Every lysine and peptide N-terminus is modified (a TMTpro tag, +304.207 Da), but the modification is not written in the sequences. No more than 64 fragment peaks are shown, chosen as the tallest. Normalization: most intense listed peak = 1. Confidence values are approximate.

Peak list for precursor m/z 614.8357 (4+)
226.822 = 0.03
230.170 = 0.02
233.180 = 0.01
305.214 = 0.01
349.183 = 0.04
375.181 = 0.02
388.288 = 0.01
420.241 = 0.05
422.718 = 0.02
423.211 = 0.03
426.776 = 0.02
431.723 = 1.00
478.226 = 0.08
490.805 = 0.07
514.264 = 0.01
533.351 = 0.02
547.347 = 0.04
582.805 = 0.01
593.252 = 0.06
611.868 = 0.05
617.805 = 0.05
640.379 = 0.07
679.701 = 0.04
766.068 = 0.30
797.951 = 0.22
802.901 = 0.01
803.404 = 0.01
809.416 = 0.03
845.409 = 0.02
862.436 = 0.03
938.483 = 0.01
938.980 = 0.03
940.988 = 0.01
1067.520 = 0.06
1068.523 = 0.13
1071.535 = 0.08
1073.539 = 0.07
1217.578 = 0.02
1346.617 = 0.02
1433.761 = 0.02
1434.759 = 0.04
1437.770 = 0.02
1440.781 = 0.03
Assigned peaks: {"349.183": "y3 +SSR", "478.226": "y4 +E", "593.252": "y5 +D", "375.181": "y6^2+ +R", "862.436": "y7 +I", "431.723": "y7^2+", "617.805": "y11^2+", "802.901": "y14^2+ +QIE", "679.701": "y15^3+ +K", "420.241": "b1 +D", "426.776": "b2^2+ +K", "490.805": "b3^2+ +Q", "547.347": "b4^2+ +I", "611.868": "b5^2+ +E", "640.379": "b6^2+ +G", "797.951": "b9^2+ +ISD", "845.409": "y7-NH3", "422.718": "y7-H2O^2+", "423.211": "y7-NH3^2+", "1217.578": "y11-NH3", "1346.617": "y12-NH3", "514.264": "int IRDE", "305.214": "whole tag", "803.404": "y14^2+ M+1"}
Sequence: DKQIEGISDIRDESSR
Match probability: 99%
Alternative assignments: n/a
Modifications: only the fixed ones
Formula: C90[13C]14H176N26[15N]4O37
Precursor error: -1.1 ppm
Bond coverage: 11 of 15
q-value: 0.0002
Protein: DNA gyrase subunit A (gyrA, Q6MRR7)
Order not fixed by the main ion series: I7-D9, S14-R16

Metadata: The sample analysed here came from Bdellovibrio bacteriovorus HD100. Conditions of this sample: strain: HD100 and K-12 MG1655; material: cell pellet; genotype: wild type; medium: Ca/HEPES buffer. The digesting enzyme was trypsin. Spectrometer: Orbitrap Fusion Lumos.